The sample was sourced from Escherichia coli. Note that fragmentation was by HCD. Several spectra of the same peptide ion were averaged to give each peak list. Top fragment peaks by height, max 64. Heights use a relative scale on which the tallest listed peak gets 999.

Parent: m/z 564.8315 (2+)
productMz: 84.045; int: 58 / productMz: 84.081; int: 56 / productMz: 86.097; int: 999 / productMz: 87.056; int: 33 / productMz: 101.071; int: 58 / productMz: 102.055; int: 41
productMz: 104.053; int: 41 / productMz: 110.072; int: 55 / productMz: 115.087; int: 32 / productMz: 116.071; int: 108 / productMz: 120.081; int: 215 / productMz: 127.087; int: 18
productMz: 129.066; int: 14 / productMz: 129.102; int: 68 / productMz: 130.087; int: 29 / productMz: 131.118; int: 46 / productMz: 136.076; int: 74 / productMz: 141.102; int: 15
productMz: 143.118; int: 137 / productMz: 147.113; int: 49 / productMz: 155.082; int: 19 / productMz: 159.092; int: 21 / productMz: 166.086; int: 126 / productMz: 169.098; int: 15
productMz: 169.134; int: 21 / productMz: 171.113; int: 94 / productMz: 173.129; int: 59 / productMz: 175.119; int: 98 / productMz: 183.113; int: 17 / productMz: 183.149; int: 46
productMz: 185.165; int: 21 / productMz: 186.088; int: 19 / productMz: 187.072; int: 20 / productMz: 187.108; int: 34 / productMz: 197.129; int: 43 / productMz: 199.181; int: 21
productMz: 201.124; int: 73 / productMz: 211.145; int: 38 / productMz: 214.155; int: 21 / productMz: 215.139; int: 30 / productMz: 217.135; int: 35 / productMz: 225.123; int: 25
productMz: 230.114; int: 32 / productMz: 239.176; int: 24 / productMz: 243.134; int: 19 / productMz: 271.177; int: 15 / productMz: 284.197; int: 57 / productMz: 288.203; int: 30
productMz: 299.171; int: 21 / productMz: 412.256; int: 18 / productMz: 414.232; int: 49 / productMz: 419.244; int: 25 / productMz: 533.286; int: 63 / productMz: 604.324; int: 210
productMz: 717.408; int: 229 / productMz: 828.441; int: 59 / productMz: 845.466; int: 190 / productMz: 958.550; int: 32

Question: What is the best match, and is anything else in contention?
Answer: GLIQLANMLR - 0.99

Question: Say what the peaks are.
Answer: 84.045 (immonium Q-NH3), 86.097 (immonium L/I), 87.056 (immonium N), 101.071 (immonium Q), 104.053 (immonium M), 143.118 (a2), 171.113 (b2), 175.119 (y1), 186.088 (int. AN), 271.177 (y2-NH3), 284.197 (b3), 288.203 (y2), 299.171 (int. LAN), 412.256 (b4), 419.244 (y3), 533.286 (y4), 604.324 (y5), 717.408 (y6), 828.441 (y7-NH3), 845.466 (y7), 958.550 (y8)

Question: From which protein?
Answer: RNA 2',3'-cyclic phosphodiesterase (thpR, P37025), residues 98 to 107.

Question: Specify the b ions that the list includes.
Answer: b2, b3 and b4.

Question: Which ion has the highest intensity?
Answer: Ion: immonium L/I. m/z: 86.097. Corresponds to the immonium ion of leucine or isoleucine.

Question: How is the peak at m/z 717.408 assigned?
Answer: Identity of m/z 717.408: y6 - the last 6 residues (LANMLR), charge 1+.